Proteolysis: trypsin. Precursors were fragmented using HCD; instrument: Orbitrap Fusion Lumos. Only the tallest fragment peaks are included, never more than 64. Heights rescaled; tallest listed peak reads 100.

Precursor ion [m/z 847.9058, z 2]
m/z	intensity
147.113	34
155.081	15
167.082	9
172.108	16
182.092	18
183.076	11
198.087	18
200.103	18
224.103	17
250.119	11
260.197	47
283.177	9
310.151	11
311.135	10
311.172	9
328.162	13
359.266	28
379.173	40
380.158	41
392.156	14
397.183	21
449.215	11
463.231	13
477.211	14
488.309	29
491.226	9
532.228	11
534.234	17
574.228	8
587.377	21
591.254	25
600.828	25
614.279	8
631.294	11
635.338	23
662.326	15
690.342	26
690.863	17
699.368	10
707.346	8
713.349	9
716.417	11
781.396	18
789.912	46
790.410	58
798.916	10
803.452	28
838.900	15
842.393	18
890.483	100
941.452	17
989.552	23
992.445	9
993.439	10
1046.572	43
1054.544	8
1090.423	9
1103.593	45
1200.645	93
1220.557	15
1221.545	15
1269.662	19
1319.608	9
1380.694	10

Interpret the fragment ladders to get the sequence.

The precursor appears at m/z 847.9058 with charge 2+; its neutral mass is 1693.797 Da.

y series (read from the C-terminus; start 19.018, water plus a proton):
y1 147.113: +128.095 = K
y2 260.197: +113.084 = L/I
y3 359.266: +99.069 = V
y4 488.309: +129.043 = E
y5 587.377: +99.068 = V
y6 716.417: +129.040 = E
y7 803.452: +87.035 = S
y8 890.483: +87.031 = S
y9 989.552: +99.069 = V
y10 1046.572: +57.020 = G
y11 1103.593: +57.021 = G
y12 1200.645: +97.052 = P
Final y -> MH+: 494.16 = a gap (residues unknown)

b series, read from the N-terminus, starting from a proton (1.007):
b2 200.103: +199.096 = perhaps A + Q (order unknown)
b3 328.162: +128.059 = Q

b 328.162 plus y 1200.645 differs from the neutral mass plus two protons by 167.00 = S(+79.97)

Putting the steps together: [gap 199.096]QS[Phospho]PGGVSSEVEVLK. This is not a full sequence. L = Leu or Ile.

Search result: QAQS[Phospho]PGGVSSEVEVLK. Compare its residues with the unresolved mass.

QA accounts for the 199.096 gap (calc. 199.096).
Peptide mass: 1693.792 Da (calculated).

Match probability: 99%
Annotation:
- y(1), 147.113
- y(2), 260.197
- y(3), 359.266
- y(4), 488.309
- y(5), 587.377
- y(6), 716.417
- y(7), 803.452
- y(8), 890.483
- y(9), 989.552
- y(10), 1046.572
- y(11), 1103.593
- y(12), 1200.645
- y(12)^2, 600.828
- b(2), 200.103
- b(3), 328.162
- y(13)-H3PO4, 1269.662
- y(13)-H3PO4^2, 635.338
- y(14)-H3PO4^2, 699.368
- b(2)-H2O, 182.092
- b(2)-NH3, 183.076
- b(3)-H2O, 310.151
- b(3)-NH3, 311.135
- b(4)-H3PO4, 397.183
- b(8)-H3PO4, 707.346
- b(11)-H2O, 1090.423
- a(2), 172.108
- prec-H3PO4^2, 798.916
- prec-H2O^2, 838.900
- internal PG, 155.081
- internal PGGV, 311.172